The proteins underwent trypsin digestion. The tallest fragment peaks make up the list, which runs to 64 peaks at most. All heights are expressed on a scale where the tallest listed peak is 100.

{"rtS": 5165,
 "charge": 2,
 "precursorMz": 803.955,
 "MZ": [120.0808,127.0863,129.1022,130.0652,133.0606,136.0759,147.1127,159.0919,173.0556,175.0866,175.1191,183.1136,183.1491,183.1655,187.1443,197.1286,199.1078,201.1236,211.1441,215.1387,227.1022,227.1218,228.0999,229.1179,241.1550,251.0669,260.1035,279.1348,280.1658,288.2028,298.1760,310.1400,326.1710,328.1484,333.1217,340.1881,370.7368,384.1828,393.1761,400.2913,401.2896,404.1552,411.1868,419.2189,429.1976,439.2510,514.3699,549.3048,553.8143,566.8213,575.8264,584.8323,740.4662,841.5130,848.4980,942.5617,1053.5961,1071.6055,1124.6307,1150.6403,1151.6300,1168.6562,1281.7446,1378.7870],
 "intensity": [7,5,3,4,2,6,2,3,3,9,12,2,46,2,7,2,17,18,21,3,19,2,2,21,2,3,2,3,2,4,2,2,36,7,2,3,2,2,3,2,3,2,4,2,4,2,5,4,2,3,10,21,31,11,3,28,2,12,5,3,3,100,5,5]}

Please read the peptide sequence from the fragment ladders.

Precursor: m/z 803.955; charge: 2+; neutral mass: 1605.895 Da.

In the y series, reading runs from the C-terminus and begins at water plus a proton (19.018):
y1 175.1191: +156.1013 = R
y2 288.2028: +113.0837 = L/I
y3 401.2896: +113.0868 = L/I
y4 514.3699: +113.0803 = L/I
y6 740.4662: +226.0963 = a gap that could be E + P
y7 841.5130: +101.0468 = T
y8 942.5617: +101.0487 = T
y9 1071.6055: +129.0438 = E
y10 1168.6562: +97.0507 = P
y11 1281.7446: +113.0884 = L/I
y12 1378.7870: +97.0424 = P
From the last y ion to the intact peptide (MH+): 228.12 = a gap that could be D + L/I, or E + V

In the b series, reading runs from the N-terminus and begins at a proton (1.007):
b2 229.1179: +228.1106 = a gap that could be D + L/I, or E + V, or M + P
b3 326.1710: +97.0531 = P
b4 439.2510: +113.0800 = L/I

These steps get as far as [228.1106]PLPETT[226.0963]LLLR, leaving the gaps open. Each L may be isoleucine.

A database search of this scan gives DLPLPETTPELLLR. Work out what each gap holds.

Gap 228.1106 -> DL (228.111)
Gap 226.0963 -> PE (226.095)
The whole peptide comes to 1605.898 Da, against 1605.895 measured.

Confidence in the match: 99%
Matched peaks:
  175.1191 y1
  183.1491 internal-LP-CO
  199.1078 internal-TP
  201.1236 a2
  211.1441 internal-LP
  227.1022 internal-PE
  229.1179 b2
  288.2028 y2
  298.1760 a3
  310.1400 internal-PET-H2O
  326.1710 b3
  328.1484 internal-PET
  340.1881 internal-LPE
  401.2896 y3
  429.1976 internal-PETT
  439.2510 b4
  514.3699 y4
  575.8264 y10-H2O++
  584.8323 y10++
  740.4662 y6
  841.5130 y7
  942.5617 y8
  1053.5961 y9-H2O
  1071.6055 y9
  1150.6403 y10-H2O
  1151.6300 y10-NH3
  1168.6562 y10
  1281.7446 y11
  1378.7870 y12